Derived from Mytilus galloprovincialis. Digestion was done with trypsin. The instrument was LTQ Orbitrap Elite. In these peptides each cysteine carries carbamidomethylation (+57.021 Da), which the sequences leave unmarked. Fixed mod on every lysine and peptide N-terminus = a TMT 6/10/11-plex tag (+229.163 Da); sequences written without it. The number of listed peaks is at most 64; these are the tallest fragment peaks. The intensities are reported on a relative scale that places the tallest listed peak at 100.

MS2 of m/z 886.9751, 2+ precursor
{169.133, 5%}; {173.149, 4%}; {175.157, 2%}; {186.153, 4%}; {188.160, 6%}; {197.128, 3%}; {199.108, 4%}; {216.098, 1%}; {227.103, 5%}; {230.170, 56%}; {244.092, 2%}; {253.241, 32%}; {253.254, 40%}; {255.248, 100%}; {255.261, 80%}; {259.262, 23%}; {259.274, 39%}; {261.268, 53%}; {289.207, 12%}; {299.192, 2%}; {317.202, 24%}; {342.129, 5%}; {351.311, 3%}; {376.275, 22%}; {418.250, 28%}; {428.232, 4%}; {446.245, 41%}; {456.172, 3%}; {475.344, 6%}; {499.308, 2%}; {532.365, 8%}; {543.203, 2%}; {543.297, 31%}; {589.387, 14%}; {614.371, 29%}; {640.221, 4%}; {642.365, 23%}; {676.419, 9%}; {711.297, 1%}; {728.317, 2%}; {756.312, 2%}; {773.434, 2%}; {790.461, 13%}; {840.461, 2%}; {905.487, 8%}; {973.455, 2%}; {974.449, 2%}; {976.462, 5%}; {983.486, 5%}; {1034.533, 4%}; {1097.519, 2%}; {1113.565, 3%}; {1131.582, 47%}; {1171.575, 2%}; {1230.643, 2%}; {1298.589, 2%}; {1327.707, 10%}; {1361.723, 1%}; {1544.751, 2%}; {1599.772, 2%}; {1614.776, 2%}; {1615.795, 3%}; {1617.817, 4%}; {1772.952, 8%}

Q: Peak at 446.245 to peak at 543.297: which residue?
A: It works out to 97.052, which fits proline (P) (residue mass 97.053).

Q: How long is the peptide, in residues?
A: Residues: 13.

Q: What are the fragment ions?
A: 376.28 y1 +K, 475.34 y2 +V, 532.37 y3 +G, 589.39 y4 +G, 676.42 y5 +S, 790.46 y6 +N, 905.49 y7 +D, 1034.53 y8 +E, 1131.58 y9 +P, 1230.64 y10 +V, 1327.71 y11 +P, 317.20 b1 +S, 446.25 b2 +E, 543.30 b3 +P, 642.37 b4 +V, 983.49 b7 +PED, 773.43 y6-NH3, 1113.57 y9-H2O, 428.23 b2-H2O, 289.21 a1, 418.25 a2, 614.37 a4, 1772.95 p, 342.13 PED internal, 456.17 PEDN internal, 543.20 PEDNS internal, 230.17 whole tag

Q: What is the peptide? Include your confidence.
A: SEPVPEDNSGGVK - very strong, 99%

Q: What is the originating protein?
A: Protein disulfide-isomerase (MGAL_10B041861, A0A8B6G1S8), residues 353 to 365.

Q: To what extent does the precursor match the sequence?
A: Calculation gives m/z 886.9752, hence an error of -0.1 ppm.